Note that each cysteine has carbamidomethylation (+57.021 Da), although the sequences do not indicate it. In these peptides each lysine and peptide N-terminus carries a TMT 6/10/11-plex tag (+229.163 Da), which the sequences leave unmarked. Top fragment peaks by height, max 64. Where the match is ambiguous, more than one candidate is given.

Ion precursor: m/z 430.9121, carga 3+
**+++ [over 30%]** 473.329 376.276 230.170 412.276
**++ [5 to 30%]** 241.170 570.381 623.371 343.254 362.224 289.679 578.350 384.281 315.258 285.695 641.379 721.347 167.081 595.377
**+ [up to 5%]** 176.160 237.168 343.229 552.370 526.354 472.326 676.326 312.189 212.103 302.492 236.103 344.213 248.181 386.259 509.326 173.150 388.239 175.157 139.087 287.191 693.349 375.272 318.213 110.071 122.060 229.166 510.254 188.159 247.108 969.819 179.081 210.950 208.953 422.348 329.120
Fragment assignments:
y1	376.28
y2	473.33
y2²⁺	237.17
y3	570.38
y3²⁺	285.70
b1	343.25
b2	510.25
b4	721.35
y3-H2O	552.37
b2-H3PO4	412.28
b3-H3PO4	509.33
b4-H3PO4	623.37
a1	315.26
a4	693.35
int(PN)	212.10
intact tag	230.17
Proposed sequence: LS[Phospho]PNPPK - 99%
Formula: C50[13C]8H98N11[15N]2O17P
Neutral mass: 1289.714 Da
Order taken from the database: P3-N4

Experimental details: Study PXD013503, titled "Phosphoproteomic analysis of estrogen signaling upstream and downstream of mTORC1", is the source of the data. Taxonomy: Homo sapiens. The data come from Q Exactive.